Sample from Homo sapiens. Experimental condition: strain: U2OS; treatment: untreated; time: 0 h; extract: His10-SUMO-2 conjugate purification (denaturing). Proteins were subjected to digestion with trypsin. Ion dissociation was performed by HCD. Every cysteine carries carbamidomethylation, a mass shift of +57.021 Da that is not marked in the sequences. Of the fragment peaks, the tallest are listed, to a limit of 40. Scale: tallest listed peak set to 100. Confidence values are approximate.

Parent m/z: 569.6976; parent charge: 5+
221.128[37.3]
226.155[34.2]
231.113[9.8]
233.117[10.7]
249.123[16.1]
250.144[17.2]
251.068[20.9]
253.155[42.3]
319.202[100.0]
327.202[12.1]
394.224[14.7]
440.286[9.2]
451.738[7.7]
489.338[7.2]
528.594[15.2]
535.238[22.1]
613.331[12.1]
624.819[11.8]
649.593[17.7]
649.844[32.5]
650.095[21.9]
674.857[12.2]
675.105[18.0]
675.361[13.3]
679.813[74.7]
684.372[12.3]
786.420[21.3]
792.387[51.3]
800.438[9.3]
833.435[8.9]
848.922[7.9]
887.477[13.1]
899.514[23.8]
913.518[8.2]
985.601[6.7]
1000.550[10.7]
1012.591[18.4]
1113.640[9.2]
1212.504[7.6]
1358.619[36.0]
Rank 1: FTVTRPFQ[+0.9840]GLIPKPDEDDANRLGEK
Estimated confidence: 0.70
Other candidates: FTVTRPFQGLIPKPDEDDANRLGEK picked at isotope +1 0.20
A deamidated peptide is hard to tell from a heavier isotope of the unmodified one.
Protein match: General transcription factor II-I repeat domain-containing protein 1 (GTF2IRD1, Q9UHL9) | Protein positions: 775-799
Fragment annotation under the best match: 221.128 [a(2)], 231.113 [b(2)-H2O], 249.123 [b(2)], 394.224 [y(7)++], 451.738 [y(8)++], 528.594 [y(14)+++], 679.813 [y(12)++], 792.387 [y(14)++], 848.922 [y(15)++], 1358.619 [y(12)]